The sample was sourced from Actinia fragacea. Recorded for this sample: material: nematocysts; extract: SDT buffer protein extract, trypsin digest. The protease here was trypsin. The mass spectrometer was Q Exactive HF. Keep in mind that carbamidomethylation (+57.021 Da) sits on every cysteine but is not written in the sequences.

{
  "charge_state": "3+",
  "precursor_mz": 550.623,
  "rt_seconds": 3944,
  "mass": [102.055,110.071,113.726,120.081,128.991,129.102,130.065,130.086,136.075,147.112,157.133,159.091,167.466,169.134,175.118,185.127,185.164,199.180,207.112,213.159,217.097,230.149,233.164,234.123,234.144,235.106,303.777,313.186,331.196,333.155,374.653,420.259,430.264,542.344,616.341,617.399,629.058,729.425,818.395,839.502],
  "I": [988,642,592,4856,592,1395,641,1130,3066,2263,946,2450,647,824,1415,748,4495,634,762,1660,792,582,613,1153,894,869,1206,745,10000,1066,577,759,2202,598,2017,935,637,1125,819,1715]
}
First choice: VIFDTGSSNLWVPSK - 0.99
Mods: none | Calculated mass: 1648.8461 Da | Matched intensity: 59% | Cleavages seen: 7 of 14 | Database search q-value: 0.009 | Protein match: Lysosomal aspartic protease-like (LOC116286470, A0A6P8H8V3) | Position in protein: 86-100 | Precursor neutral mass: 1648.847 Da | Order taken from the database: V1-I2, F3-N9
Annotation: 331.196: y(3), 120.081: F immonium, 185.164: a(2), 159.091: W immonium, 147.112: y(1), 430.264: y(4), 616.341: y(5), 213.159: b(2), 129.102: y(1)-H2O, 130.086: y(1)-NH3, 729.425: y(6), 234.144: y(2), 313.186: y(3)-H2O